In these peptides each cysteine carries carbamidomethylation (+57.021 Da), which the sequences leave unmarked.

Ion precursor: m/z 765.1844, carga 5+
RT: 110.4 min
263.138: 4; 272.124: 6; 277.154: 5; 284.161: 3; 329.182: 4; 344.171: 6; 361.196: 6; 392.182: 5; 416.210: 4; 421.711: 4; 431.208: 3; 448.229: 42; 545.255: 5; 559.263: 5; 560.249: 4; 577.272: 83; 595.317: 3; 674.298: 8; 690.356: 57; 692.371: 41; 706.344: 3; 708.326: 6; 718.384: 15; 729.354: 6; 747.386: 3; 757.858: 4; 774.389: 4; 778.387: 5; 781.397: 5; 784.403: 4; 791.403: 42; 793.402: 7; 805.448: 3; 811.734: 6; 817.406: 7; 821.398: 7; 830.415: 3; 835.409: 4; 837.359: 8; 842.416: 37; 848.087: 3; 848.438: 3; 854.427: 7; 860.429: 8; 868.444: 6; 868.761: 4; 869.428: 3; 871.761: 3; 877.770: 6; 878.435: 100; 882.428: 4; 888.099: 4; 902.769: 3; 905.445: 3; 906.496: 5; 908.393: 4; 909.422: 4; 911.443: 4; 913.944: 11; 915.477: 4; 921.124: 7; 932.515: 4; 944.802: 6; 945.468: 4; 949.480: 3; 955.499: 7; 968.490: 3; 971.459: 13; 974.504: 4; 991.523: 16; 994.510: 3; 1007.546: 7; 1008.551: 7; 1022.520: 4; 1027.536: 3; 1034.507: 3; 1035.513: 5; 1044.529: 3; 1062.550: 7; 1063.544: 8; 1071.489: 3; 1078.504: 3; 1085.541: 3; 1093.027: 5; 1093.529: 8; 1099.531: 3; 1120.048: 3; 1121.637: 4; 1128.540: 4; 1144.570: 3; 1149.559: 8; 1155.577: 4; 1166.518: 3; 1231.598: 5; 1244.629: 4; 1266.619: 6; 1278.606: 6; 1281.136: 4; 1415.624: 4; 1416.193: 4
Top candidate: AEKSEEYAEQLHVQLADKDLYVAEALSTLESWR [99%]
Modifications: none; Formula: C169H261N43O58; Calculated monoisotopic mass: 3820.8796 Da; Precursor error: +1.6 ppm; Share of listed intensity explained: 63%; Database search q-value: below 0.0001; Protein: Outer dense fiber of sperm tails 2 (ODF2, A0AC11E7G9); Protein positions: 496-528; Precursor neutral mass: 3820.886 Da; Residues whose order the peaks leave open: A1-K3, E9-L11, Q14-A16, Y21-A23, W32-R33
Peak identities:
263.138: internal YV
272.124: internal AEA
277.154: internal LY
329.182: b_3
344.171: y_2-NH3
361.196: y_2
392.182: internal DLY
416.210: b_4
431.208: y_3-NH3
448.229: y_3
545.255: b_5
559.263: y_4-H2O
560.249: y_4-NH3
577.272: y_4
674.298: b_6
690.356: y_5
708.326: b_12++
757.858: b_13++
774.389: y_6-NH3
791.403: y_6
837.359: b_7
860.429: y_7-H2O
868.444: y_15-NH3++
869.428: b_15-H2O++
877.770: b_23+++
878.435: y_7
905.445: b_16-NH3++
908.393: b_8
913.944: b_16++
971.459: b_17++
974.504: y_8-NH3
991.523: y_8
1035.513: b_18++
1044.529: y_9-H2O
1062.550: y_9
1063.544: y_9 isotope
1093.027: b_19++
1093.529: b_19++ isotope
1149.559: b_20++
1244.629: y_11-H2O
1278.606: b_11
1415.624: b_12
1416.193: b_25++

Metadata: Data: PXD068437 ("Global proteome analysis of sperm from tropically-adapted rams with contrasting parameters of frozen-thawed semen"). Biological source: Ovis aries. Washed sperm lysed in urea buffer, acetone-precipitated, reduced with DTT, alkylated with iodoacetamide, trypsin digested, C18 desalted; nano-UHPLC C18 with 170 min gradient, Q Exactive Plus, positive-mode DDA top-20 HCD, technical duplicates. Experimental condition: strain: hair sheep. Digest: trypsin. Instrument for these spectra: Q Exactive Plus.